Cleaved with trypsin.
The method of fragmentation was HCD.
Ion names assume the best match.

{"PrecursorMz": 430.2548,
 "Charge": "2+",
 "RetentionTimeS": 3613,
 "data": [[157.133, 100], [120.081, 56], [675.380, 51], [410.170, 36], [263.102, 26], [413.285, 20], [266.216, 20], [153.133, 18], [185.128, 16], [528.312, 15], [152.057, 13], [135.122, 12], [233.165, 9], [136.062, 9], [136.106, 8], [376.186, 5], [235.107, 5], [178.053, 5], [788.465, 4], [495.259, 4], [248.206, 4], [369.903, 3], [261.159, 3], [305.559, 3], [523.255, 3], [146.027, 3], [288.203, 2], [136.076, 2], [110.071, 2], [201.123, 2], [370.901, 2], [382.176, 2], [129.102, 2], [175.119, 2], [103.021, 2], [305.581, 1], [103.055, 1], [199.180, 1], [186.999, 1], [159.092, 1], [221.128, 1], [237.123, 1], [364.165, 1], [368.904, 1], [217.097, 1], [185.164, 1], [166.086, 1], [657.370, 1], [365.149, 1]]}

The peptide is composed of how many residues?
It contains 7 residues.

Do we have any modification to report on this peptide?
Yes (a heavy SILAC label on K7).

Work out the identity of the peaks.
153.133: y1+ +K[+6.0201], 266.216: y2+ +L, 413.285: y3+ +F, 528.312: y4+ +D, 675.380: y5+ +F, 788.465: y6+ +L, 185.128: b2+ +AL, 135.122: y1-H2O+, 136.106: y1-NH3+, 248.206: y2-H2O+, 657.370: y5-H2O+, 157.133: a2+, 233.165: int. LF-CO, 235.107: int. FD-CO, 261.159: int. LF, 263.102: int. FD, 376.186: int. LFD, 410.170: int. FDF, 523.255: int. LFDF, 120.081: imm. F

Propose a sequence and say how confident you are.
ALFDFLK[+6.0201]
Certainty: confident, 99%
Also possible: n/a

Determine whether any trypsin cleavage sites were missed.
None.

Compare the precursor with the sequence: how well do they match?
Error in ppm: +0.4 (calculated m/z 430.2546).

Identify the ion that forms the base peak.
The ion at m/z 157.133 is a2+, corresponding to the first 2 residues (AL), charge 1+, minus CO.

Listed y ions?
y1, y2, y3, y4, y5 and y6.